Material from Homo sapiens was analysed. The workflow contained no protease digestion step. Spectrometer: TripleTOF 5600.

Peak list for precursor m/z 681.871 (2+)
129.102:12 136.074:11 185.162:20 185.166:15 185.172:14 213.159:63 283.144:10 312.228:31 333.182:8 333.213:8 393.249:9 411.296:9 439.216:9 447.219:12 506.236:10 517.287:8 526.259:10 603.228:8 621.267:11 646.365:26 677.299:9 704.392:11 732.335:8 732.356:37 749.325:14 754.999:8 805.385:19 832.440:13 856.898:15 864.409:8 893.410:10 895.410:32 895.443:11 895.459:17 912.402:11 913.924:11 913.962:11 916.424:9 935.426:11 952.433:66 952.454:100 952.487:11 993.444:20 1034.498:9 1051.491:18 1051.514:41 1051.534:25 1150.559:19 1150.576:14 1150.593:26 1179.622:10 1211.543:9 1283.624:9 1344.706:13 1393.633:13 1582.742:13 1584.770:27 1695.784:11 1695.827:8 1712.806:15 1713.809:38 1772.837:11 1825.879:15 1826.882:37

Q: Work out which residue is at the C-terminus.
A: Glutamate, E.

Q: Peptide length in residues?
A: Number of residues: 13.

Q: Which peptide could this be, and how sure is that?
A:
- VLVVGYGDLNGKE (0.99)

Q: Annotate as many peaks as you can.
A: {"136.074": "imm. Y", "185.166": "a2", "213.159": "b2", "312.228": "b3", "333.182": "y3", "411.296": "b4", "439.216": "y8-H2O++", "447.219": "y4", "526.259": "y10++", "732.356": "y7", "895.410": "y8", "935.426": "y9-NH3", "952.433": "y9", "1034.498": "y10-NH3", "1051.514": "y10", "1150.576": "y11"}

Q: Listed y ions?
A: y3, y4, y7, y8, y9, y10 and y11.